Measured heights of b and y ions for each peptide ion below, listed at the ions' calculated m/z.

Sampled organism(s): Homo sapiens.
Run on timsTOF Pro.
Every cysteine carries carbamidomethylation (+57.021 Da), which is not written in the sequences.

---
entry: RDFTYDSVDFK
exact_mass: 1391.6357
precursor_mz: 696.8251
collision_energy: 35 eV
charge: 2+
mzs: [272.135, 294.181, 409.208, 419.204, 508.277, 520.251, 595.309, 683.315, 710.336, 798.342, 873.399, 885.374, 984.442, 1099.469, 1246.537]
intensities: [44, 32, 55, 27, 38, 23, 17, 38, 26, 57, 22, 50, 63, 100, 4]
ion: ["b2", "y2", "y3", "b3", "y4", "b4", "y5", "b5", "y6", "b6", "y7", "b7", "b8", "b9", "b10"]

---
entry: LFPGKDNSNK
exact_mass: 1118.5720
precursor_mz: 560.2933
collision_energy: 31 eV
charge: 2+
mzs: [543.329, 658.356, 705.353, 762.374, 859.427, 1006.495]
intensities: [61, 27, 35, 42, 35, 100]
ion: ["b5", "b6", "y6", "y7", "y8", "y9"]

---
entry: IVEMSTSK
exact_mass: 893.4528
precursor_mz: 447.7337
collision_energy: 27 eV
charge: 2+
mzs: [234.145, 335.193, 342.202, 422.225, 553.265, 682.308, 748.355, 781.376]
intensities: [42, 25, 13, 41, 41, 54, 10, 100]
ion: ["y2", "y3", "b3", "y4", "y5", "y6", "b7", "y7"]

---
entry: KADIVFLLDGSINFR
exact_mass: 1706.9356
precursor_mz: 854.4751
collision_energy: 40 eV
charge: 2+
mzs: [200.139, 315.166, 322.187, 428.250, 436.230, 527.319, 549.314, 636.346, 674.387, 693.368, 787.471, 808.395, 900.555, 921.479, 1015.582, 1034.563, 1072.604, 1181.631, 1272.720, 1280.700, 1393.784, 1508.811, 1579.848]
intensities: [11, 78, 14, 91, 24, 71, 20, 62, 19, 100, 63, 55, 30, 65, 27, 61, 15, 67, 14, 13, 12, 18, 10]
ion: ["b2", "b3", "y2", "b4", "y3", "b5", "y4", "y5", "b6", "y6", "b7", "y7", "b8", "y8", "b9", "y9", "b10", "y10", "b12", "y11", "y12", "y13", "y14"]

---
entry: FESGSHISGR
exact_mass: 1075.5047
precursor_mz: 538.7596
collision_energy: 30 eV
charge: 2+
mzs: [432.257, 569.315, 645.263, 713.369, 800.401, 929.444]
intensities: [27, 100, 72, 76, 72, 57]
ion: ["y4", "y5", "b6", "y7", "y8", "y9"]

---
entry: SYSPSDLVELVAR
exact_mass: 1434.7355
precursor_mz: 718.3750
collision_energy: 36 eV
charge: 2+
mzs: [246.156, 458.309, 587.351, 686.420, 799.504, 914.531, 1001.563, 1098.615, 1185.647]
intensities: [95, 37, 100, 45, 72, 29, 58, 54, 76]
ion: ["y2", "y4", "y5", "y6", "y7", "y8", "y9", "y10", "y11"]

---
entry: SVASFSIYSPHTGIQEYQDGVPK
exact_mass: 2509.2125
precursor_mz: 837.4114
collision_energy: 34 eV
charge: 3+
mzs: [244.166, 345.177, 400.255, 532.256, 579.277, 617.309, 643.341, 667.833, 692.361, 724.364, 784.889, 806.404, 828.405, 855.425, 909.936, 935.447, 966.479, 1009.995, 1063.505, 1083.529, 1084.500, 1127.045, 1162.563]
intensities: [68, 50, 51, 49, 23, 42, 24, 39, 15, 43, 25, 8, 41, 16, 98, 4, 36, 52, 47, 41, 33, 100, 36]
ion: ["y2", "b4", "y4", "y9^2+", "b6", "y11^2+", "y6", "y12^2+", "b7", "b14^2+", "y14^2+", "y7", "y15^2+", "b8", "y16^2+", "y8", "y17^2+", "y18^2+", "y9", "y19^2+", "b20^2+", "y20^2+", "y21^2+"]

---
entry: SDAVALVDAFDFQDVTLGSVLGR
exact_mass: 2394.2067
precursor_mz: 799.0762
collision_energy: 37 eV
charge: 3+
mzs: [373.172, 444.209, 444.293, 531.325, 557.293, 588.346, 656.361, 701.430, 771.388, 777.402, 802.478, 842.425, 901.547, 1016.573, 1104.521, 1144.632, 1379.648, 1494.675]
intensities: [50, 33, 100, 65, 68, 63, 40, 65, 55, 47, 48, 41, 60, 72, 49, 15, 22, 40]
ion: ["b4", "b5", "y4", "y5", "b6", "y6", "b7", "y7", "b8", "y14^2+", "y8", "b9", "y9", "y10", "b11", "y11", "b13", "b14"]

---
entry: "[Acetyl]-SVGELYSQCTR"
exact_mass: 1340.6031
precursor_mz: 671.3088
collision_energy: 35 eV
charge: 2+
mzs: [415.182, 436.197, 528.266, 564.256, 651.288, 778.362, 814.351, 927.435, 1056.478, 1113.499]
intensities: [40, 28, 35, 38, 70, 39, 100, 31, 26, 42]
ion: ["b4", "y3", "b5", "y4", "y5", "b7", "y6", "y7", "y8", "y9"]

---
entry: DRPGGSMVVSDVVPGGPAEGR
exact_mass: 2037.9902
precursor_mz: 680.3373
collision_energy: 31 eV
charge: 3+
mzs: [272.135, 370.688, 450.224, 529.273, 551.253, 570.263, 586.294, 600.788, 643.316, 650.322, 701.304, 740.369, 800.372, 839.437, 899.440, 1101.499, 1200.568, 1299.636]
intensities: [48, 38, 38, 43, 56, 23, 24, 78, 47, 52, 78, 100, 27, 26, 23, 38, 19, 26]
ion: ["b2", "y8^2+", "b9^2+", "y5", "b11^2+", "b6", "y6", "b12^2+", "y7", "b13^2+", "b7", "y8", "b8", "y9", "b9", "b11", "b12", "b13"]

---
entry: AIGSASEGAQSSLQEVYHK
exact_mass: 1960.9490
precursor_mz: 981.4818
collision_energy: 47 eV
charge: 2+
mzs: [242.150, 329.182, 400.219, 447.235, 487.251, 546.303, 616.294, 673.315, 675.346, 744.352, 803.405, 872.411, 916.489, 959.443, 1003.521, 1046.475, 1090.553, 1159.559, 1218.611, 1287.618, 1289.648, 1346.670, 1475.713, 1515.729, 1562.745, 1633.782]
intensities: [62, 87, 50, 72, 25, 100, 54, 27, 58, 65, 52, 73, 41, 45, 42, 44, 46, 32, 58, 44, 57, 27, 37, 42, 64, 43]
ion: ["b3", "b4", "b5", "y3", "b6", "y4", "b7", "b8", "y5", "b9", "y6", "b10", "y7", "b11", "y8", "b12", "y9", "b13", "y10", "b14", "y11", "y12", "y13", "b16", "y14", "y15"]

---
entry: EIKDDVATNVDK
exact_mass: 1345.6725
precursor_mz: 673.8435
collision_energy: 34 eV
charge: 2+
mzs: [262.140, 475.251, 601.283, 647.336, 861.431, 976.458, 986.479, 1085.547, 1104.553]
intensities: [62, 44, 49, 100, 31, 40, 31, 8, 30]
ion: ["y2", "y4", "b5", "y6", "y8", "y9", "b9", "b10", "y10"]

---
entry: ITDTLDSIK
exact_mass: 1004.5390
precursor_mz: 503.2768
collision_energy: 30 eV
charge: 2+
mzs: [330.166, 347.229, 462.256, 575.340, 676.388, 791.415, 892.462]
intensities: [71, 55, 44, 84, 41, 89, 100]
ion: ["b3", "y3", "y4", "y5", "y6", "y7", "y8"]